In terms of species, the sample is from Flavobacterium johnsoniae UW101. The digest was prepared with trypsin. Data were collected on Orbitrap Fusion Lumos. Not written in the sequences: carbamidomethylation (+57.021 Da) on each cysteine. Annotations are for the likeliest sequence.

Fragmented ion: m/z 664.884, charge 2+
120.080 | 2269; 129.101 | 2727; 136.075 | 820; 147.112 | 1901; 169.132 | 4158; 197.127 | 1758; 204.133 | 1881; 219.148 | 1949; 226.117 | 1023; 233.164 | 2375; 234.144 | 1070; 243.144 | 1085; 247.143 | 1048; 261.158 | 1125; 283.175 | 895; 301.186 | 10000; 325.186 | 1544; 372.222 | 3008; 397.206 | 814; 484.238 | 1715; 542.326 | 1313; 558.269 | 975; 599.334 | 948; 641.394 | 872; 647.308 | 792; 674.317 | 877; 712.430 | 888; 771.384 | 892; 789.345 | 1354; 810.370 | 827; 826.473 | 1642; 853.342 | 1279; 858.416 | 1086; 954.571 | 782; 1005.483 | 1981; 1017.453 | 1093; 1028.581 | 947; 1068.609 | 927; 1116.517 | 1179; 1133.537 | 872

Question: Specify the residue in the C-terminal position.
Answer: Lysine, K.

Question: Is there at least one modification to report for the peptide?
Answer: None to report.

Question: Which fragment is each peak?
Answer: 120.080 -> Imm-F, 129.101 -> y1-H2O, 147.112 -> y1, 204.133 -> y2, 226.117 -> internal APG, 233.164 -> a2, 243.144 -> internal NK, 261.158 -> b2, 283.175 -> y3-H2O, 301.186 -> y3, 372.222 -> y4, 542.326 -> y6, 641.394 -> y7, 712.430 -> y8, 826.473 -> y9, 954.571 -> y10, 1028.581 -> b10, 1068.609 -> y11

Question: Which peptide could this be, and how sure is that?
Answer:
1. IFNKNAVGIAPGK (confidence 0.99)

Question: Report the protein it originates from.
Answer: Aconitase (Fjoh_1951, A5FII7), residues 411 to 423.